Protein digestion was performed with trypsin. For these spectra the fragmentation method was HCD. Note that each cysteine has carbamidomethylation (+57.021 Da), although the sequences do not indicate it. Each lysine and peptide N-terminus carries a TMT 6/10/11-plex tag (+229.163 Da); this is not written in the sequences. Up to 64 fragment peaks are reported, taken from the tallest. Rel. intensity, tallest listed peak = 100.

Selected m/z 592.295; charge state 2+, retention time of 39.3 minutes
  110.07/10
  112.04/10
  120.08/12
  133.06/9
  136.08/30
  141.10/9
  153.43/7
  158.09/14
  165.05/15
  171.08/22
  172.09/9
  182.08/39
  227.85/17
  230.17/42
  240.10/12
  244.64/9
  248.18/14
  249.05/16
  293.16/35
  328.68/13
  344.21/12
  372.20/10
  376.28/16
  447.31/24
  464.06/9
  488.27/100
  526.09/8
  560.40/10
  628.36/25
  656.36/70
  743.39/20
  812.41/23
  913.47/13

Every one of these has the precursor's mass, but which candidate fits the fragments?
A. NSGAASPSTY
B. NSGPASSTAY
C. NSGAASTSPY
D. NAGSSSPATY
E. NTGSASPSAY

Chosen: B (NSGPASSTAY). b and y ions matched: 3 for A, 5 for B, 3 for C, 2 for D and 2 for E.

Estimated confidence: high
Assignments: {"182.08": "y1", "344.21": "b1", "488.27": "b3", "656.36": "b5", "743.39": "b6", "812.41": "b7-H2O", "628.36": "a5", "136.08": "Imm-Y", "230.17": "cleaved tag"}